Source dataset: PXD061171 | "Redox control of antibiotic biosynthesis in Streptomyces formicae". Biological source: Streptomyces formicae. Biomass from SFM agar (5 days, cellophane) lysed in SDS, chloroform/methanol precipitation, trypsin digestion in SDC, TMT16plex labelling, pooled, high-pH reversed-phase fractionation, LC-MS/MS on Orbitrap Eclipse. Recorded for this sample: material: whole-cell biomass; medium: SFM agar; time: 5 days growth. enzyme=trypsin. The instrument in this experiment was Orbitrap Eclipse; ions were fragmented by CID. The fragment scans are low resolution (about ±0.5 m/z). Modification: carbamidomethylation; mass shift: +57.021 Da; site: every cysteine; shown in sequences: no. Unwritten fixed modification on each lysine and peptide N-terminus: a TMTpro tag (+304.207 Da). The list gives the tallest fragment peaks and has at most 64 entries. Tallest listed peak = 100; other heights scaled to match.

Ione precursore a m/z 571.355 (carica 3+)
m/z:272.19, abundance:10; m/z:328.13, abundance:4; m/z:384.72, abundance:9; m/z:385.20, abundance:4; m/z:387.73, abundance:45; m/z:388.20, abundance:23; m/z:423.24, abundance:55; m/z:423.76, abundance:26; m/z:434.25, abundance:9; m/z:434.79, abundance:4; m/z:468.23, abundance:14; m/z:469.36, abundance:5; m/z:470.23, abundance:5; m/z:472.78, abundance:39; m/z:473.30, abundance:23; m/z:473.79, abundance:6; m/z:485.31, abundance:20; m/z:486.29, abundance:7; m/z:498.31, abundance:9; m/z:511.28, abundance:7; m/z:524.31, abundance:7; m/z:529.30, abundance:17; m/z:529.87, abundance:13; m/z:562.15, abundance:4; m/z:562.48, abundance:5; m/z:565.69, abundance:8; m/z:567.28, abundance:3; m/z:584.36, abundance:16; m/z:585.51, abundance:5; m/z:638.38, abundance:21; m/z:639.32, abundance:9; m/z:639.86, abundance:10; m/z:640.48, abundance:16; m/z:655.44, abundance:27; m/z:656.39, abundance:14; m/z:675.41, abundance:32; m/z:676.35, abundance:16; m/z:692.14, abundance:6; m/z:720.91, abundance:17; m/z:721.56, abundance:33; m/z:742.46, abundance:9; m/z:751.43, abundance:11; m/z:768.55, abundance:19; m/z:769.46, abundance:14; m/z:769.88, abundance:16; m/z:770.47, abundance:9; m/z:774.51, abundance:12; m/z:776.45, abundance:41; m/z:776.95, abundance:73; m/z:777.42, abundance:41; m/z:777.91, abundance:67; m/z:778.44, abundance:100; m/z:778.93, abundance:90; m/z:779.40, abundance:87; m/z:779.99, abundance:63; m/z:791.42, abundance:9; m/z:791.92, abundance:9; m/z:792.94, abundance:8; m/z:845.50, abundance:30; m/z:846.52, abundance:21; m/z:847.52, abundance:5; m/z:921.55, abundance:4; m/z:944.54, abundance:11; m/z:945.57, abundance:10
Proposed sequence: EGALVAVLAVGRPR (confidence 0.99)
Mods: only the fixed ones; Elemental formula: C70[13C]7H135N21[15N]2O20; Calculated monoisotopic mass: 1711.0429 Da; Source protein: Ferredoxin reductase (KY5_2089c, A0A291Q6J7)
What each peak is: y2 +PR (272.19) | y4 +GR (485.31) | y5 +V (584.36) | y6 +A (655.44) | y6++ (328.13) | y7 +L (768.55) | y7++ (384.72) | y13++ (639.86) | b4 (675.41) | b5 +V (774.51) | b6 +A (845.50) | b7 +V (944.54) | b7++ (472.78) | b8++ +L (529.30) | b12++ (720.91) | y4-NH3 (468.23) | y6-NH3 (638.38) | y7-NH3 (751.43) | y9-NH3 (921.55) | b1 or y8++ (434.25) | y4-NH3 M+1 (469.36) | y4 M+1 (486.29) | y5 M+1 (585.51) | y6-NH3 M+1 (639.32) | y6 M+1 (656.39) | b4 M+1 (676.35) | b6 M+1 (846.52)